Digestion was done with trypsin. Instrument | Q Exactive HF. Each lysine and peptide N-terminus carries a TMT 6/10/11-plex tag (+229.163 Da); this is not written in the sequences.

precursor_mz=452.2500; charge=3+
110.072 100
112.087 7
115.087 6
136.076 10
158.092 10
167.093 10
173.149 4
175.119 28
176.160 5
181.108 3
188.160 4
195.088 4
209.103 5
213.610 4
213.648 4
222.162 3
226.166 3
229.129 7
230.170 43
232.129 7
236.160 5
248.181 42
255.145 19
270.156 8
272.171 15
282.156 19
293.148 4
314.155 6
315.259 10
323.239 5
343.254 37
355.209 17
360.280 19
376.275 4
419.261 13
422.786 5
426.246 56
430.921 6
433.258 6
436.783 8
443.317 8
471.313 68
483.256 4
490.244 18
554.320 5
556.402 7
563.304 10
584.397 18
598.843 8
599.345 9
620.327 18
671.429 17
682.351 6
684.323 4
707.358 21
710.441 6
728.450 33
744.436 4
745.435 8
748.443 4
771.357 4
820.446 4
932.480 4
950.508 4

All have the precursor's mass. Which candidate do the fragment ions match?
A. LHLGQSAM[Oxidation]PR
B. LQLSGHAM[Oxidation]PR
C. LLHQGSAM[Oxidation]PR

(B)
How many b and y ions match? 5 for A, 12 for B and 5 for C.

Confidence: almost certain
Annotated peaks:
y(1): 175.119
y(2): 272.171
y(4): 490.244
y(5)++: 314.155
y(6): 684.323
y(7): 771.357
b(1): 343.254
b(2): 471.313
b(3): 584.397
b(4): 671.429
b(5): 728.450
b(6)++: 433.258
y(1)-NH3: 158.092
y(2)-NH3: 255.145
y(3)-CH4SO: 355.209
y(4)-CH4SO: 426.246
y(5)-CH4SO: 563.304
y(5)-CH4SO++: 282.156
y(6)-CH4SO: 620.327
y(7)-CH4SO: 707.358
y(8)-CH4SO: 820.446
b(5)-H2O: 710.441
a(1): 315.259
a(2): 443.317
a(3): 556.402
parent-CH4SO+++: 430.921
internal GH-CO: 167.093
internal HA-CO: 181.108
internal GH: 195.088
internal HA: 209.103
immonium H: 110.072
immonium R-NH3: 112.087
intact tag: 230.170